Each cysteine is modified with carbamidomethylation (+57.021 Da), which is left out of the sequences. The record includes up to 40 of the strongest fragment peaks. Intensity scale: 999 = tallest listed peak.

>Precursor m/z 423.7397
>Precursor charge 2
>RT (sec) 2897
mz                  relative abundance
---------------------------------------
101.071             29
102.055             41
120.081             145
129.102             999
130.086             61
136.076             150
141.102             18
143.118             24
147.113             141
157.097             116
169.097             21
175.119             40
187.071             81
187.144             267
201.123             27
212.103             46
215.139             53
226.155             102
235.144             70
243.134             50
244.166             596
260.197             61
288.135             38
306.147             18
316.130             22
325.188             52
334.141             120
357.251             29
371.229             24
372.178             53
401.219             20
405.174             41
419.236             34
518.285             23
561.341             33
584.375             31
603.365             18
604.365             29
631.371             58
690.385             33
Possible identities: {"GVEGFIPK": "98%"}
Molecular formula: C40H63N9O11
Monoisotopic mass: 845.4647 Da
Share of listed intensity explained: 66%
Bond coverage: 5 of 7
Precursor neutral mass: 845.465 Da
Fragment ions:
  102.055 immonium E
  120.081 immonium F
  129.102 a(2)
  130.086 y(1)-NH3
  147.113 y(1)
  157.097 b(2)
  187.071 int EG
  226.155 y(2)-H2O
  244.166 y(2)
  316.130 int EGF-H2O
  334.141 int EGF
  357.251 y(3)
  561.341 y(5)
  690.385 y(6)

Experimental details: The sample was prepared from Homo sapiens. The digestion used trypsin. Setup: Orbitrap Fusion Lumos, HCD.